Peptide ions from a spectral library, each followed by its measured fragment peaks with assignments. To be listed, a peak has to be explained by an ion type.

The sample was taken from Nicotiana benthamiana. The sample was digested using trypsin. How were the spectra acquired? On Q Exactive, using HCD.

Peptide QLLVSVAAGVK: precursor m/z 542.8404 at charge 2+
> 214.1545;44% = a2
> 224.1391;29% = b2-H2O
> 242.1493;24% = b2
> 258.1445;8% = internal-SVA
> 303.2028;15% = y3
> 337.2234;10% = b3-H2O
> 338.2083;17% = b3-NH3
> 355.2334;12% = b3
> 374.2400;14% = y4
> 445.2755;20% = y5
> 533.8351;36% = prec-H2O 2+
> 631.3774;100% = y7
> 730.4449;63% = y8
> 821.4905;13% = b9-H2O
> 843.5283;65% = y9
How sure: 99%

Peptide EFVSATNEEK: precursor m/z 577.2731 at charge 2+
> 249.1228;62% = a2
> 259.1079;13% = b2-H2O
> 276.1546;6% = y2
> 277.1184;32% = b2
> 345.1410;5% = internal-TNE
> 358.1749;9% = b3-H2O
> 519.2435;13% = y4
> 620.2892;27% = y5
> 691.3260;28% = y6
> 760.3495;10% = y7-H2O
> 761.3400;6% = y7-NH3
> 778.3566;100% = y7
> 877.4235;47% = y8
> 1024.4912;9% = y9
How sure: 99%

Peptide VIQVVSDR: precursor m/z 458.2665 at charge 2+
> 158.0920;5% = y1-NH3
> 175.1188;49% = y1
> 185.1646;75% = a2
> 213.1598;19% = b2
> 341.2190;14% = b3
> 343.1864;26% = y6-H2O 2+
> 360.1518;7% = y3-NH3
> 377.1774;22% = y3
> 476.2455;39% = y4
> 575.3143;55% = y5
> 685.3641;11% = y6-H2O
> 686.3463;20% = y6-NH3
> 703.3718;100% = y6
> 816.4607;8% = y7
How sure: 99%